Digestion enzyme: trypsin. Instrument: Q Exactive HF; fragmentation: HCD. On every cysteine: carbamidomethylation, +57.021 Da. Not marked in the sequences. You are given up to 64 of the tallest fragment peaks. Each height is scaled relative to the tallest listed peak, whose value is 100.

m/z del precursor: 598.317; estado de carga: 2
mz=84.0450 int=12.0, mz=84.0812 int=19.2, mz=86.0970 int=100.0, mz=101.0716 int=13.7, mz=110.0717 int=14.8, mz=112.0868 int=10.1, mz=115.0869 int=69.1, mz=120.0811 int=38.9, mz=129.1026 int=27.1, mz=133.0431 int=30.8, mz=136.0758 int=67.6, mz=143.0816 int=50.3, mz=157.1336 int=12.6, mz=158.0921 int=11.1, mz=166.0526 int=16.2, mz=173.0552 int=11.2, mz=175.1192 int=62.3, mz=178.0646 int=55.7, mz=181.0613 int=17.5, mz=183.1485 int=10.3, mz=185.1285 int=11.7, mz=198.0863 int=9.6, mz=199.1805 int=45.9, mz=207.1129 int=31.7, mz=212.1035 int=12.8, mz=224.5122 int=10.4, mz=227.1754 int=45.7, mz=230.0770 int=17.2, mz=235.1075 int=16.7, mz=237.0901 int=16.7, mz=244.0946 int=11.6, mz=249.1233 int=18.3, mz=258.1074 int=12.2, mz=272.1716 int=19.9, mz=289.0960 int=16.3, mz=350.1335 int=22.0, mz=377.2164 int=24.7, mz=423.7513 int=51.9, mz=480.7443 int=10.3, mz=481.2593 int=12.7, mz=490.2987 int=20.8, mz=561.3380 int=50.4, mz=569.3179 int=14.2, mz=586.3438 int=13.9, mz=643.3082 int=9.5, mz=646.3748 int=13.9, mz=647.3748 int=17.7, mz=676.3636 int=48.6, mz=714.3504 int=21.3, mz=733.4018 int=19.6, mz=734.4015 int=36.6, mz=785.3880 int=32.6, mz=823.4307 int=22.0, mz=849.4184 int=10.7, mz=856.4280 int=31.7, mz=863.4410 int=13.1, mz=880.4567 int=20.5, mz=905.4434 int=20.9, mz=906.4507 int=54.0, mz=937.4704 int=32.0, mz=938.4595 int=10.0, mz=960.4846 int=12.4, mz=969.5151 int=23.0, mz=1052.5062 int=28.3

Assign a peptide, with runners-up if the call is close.
YADFLASRPR (confidence 0.98)

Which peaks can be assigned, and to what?
86.0970 [immonium L/I] | 136.0758 [immonium Y] | 175.1192 [y1] | 906.4507 [b8-H2O] | 423.7513 [y7++] | 120.0811 [immonium F] | 207.1129 [a2] | 350.1335 [b3] | 272.1716 [y2] | 235.1075 [b2] | 569.3179 [y5-NH3] | 586.3438 [y5] | 481.2593 [y8++] | 158.0921 [y1-NH3] | 112.0868 [immonium R-NH3]
Apparently also in the isolation window: AADGGFDAITTR (2+), giving 143.0816 [b2] | 258.1074 [b3] | 377.2164 [y3] | 490.2987 [y4] | 561.3380 [y5] | 676.3636 [y6] | 823.4307 [y7] | 880.4567 [y8] | 937.4704 [y9] | 1052.5062 [y10]